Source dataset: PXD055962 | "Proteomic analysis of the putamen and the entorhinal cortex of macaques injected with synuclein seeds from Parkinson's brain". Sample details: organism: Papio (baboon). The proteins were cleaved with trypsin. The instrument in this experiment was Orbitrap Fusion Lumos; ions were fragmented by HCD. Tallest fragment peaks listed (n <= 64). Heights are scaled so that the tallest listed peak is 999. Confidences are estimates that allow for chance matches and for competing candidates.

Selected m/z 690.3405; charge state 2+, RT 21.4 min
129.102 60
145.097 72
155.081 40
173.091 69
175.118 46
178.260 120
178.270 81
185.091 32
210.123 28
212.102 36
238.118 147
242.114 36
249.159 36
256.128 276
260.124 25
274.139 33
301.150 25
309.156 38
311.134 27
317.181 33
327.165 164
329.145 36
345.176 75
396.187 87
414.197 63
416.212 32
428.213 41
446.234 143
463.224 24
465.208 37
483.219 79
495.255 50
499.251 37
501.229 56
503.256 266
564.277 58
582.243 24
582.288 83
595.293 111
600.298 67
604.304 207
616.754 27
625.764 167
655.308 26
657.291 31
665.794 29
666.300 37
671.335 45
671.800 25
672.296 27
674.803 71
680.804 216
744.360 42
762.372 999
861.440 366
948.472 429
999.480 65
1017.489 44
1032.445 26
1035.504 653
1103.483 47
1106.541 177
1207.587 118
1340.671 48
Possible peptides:
  ATTASSVASTGPSSR: 99%
Mods: none; Chemical formula: C54H94N18O24; Precursor mass error: -1.7 ppm
Annotation:
| m/z | ion |
|---|---|
| 175.118 | y1 |
| 446.234 | y4 |
| 503.256 | y5 |
| 604.304 | y6 |
| 762.372 | y8 |
| 861.440 | y9 |
| 948.472 | y10 |
| 1035.504 | y11 |
| 1106.541 | y12 |
| 1207.587 | y13 |
| 173.091 | b2 |
| 274.139 | b3 |
| 345.176 | b4 |
| 744.360 | y8-H2O |
| 1017.489 | y11-H2O |
| 595.293 | y13-H2O²⁺ |
| 155.081 | b2-H2O |
| 256.128 | b3-H2O |
| 327.165 | b4-H2O |
| 414.197 | b5-H2O |
| 501.229 | b6-H2O |
| 600.298 | b7-H2O |
| 671.335 | b8-H2O |
| 145.097 | a2 |
| 317.181 | a4 |
| 185.091 | int PS |
| 242.114 | int GPS |
| 260.124 | int TAS |
| 329.145 | int GPSS |